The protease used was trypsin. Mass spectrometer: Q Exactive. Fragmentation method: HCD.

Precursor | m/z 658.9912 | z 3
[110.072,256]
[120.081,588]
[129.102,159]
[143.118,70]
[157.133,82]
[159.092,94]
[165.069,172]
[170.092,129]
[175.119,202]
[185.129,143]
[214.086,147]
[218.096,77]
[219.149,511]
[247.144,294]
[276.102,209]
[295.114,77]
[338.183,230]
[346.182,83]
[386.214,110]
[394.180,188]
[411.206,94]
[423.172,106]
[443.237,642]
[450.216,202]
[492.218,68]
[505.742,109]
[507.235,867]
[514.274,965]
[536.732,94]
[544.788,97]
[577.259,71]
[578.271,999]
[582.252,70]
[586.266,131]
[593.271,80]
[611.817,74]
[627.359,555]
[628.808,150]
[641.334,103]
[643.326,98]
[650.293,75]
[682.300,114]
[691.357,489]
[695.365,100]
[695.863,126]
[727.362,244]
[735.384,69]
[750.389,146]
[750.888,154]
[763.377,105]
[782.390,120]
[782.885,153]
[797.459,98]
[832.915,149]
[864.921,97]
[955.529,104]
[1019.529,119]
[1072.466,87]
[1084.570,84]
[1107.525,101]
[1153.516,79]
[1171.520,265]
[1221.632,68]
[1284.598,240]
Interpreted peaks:
- y1 +R, 175.119
- y4 +GAM[+15.9949], 450.216
- y5 +G, 507.235
- y6 +A, 578.271
- y7 +I, 691.357
- y7^2, 346.182
- y11, 1019.529
- y13^2 +HE, 643.326
- y15^2 +PA, 727.362
- b2 +VF, 247.144
- b3 +M[+15.9949], 394.180
- b11, 1171.520
- b11^2, 586.266
- b12 +I, 1284.598
- b15^2 +IAG, 763.377
- y4-CH4SO, 386.214
- y5-CH4SO, 443.237
- y6-CH4SO, 514.274
- y7-CH4SO, 627.359
- y9-CH4SO, 797.459
- y11-CH4SO, 955.529
- y12-CH4SO, 1084.570
- y13-CH4SO, 1221.632
- y15-CH4SO^2, 695.365
- y16-H2O^2, 782.390
- b11-CH4SO, 1107.525
- b11-H2O, 1153.516
- b11-H2O^2, 577.259
- b16-H2O^2, 782.885
- a2, 219.149
- int IA-CO, 157.133
- int IA, 185.129
- int M[+15.9949]Q, 276.102
- int FM[+15.9949], 295.114
- int FM[+15.9949]Q, 423.172
- int PAHEG, 492.218
- int PAHEGT, 593.271
- immonium H, 110.072
- immonium F, 120.081
- y15-CH4SO^2+i, 695.863
Proposed peptide: VFM[+15.9949]QPAHEGTGIIAGGAM[+15.9949]R (very high, 99%)
Modified residues: oxidation on M3 and oxidation on M18 | Formula: C84H135N25O26S2 | Precursor error: +3.3 ppm | Explained intensity: 78% | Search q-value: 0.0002 | Order taken from the database: V1-F2, P5-A6, H7-E8, G9-G11, G16-M18